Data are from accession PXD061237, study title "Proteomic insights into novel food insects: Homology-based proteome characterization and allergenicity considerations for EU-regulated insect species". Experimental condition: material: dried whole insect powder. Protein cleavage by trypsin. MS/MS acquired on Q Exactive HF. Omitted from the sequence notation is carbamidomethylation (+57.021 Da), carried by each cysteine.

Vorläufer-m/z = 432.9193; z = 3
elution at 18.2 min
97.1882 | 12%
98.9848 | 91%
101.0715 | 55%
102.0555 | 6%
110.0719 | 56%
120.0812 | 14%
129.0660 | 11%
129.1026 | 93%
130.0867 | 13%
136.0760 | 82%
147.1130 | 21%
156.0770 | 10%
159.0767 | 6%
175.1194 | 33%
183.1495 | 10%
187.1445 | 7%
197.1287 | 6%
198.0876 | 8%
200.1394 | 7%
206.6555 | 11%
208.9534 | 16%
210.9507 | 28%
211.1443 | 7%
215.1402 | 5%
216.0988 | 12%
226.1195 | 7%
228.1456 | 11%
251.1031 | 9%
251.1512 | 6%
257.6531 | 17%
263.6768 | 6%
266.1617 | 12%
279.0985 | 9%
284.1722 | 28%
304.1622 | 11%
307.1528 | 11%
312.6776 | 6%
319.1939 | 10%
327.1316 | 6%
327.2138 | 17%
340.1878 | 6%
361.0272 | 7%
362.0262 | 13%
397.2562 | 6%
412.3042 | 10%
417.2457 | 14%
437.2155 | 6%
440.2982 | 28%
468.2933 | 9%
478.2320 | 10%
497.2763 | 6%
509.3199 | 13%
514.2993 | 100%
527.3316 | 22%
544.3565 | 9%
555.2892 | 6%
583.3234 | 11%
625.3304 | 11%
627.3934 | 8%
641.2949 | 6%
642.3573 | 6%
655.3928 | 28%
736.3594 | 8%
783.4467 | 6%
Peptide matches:
1. ARVISQQPLER (99%)
Elemental formula: C55H97N19O17
Theoretical neutral mass: 1295.7310 Da
Mass error: +3.9 ppm
Bond coverage: 9 of 10
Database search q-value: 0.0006
Assigned peaks:
514.2993 → y(4)
101.0715 → imm. Q
175.1194 → y(1)
655.3928 → b(6)
440.2982 → b(4)
527.3316 → b(5)
327.2138 → b(3)
257.6531 → y(4) 2+
417.2457 → y(3)
509.3199 → b(5)-H2O
625.3304 → y(5)-NH3
304.1622 → y(2)
228.1456 → b(2)
412.3042 → a(4)
319.1939 → b(6)-H2O 2+
627.3934 → a(6)
783.4467 → b(7)
312.6776 → y(5)-H2O 2+
497.2763 → y(4)-NH3
642.3573 → y(5)
102.0555 → imm. E
340.1878 → PLE internal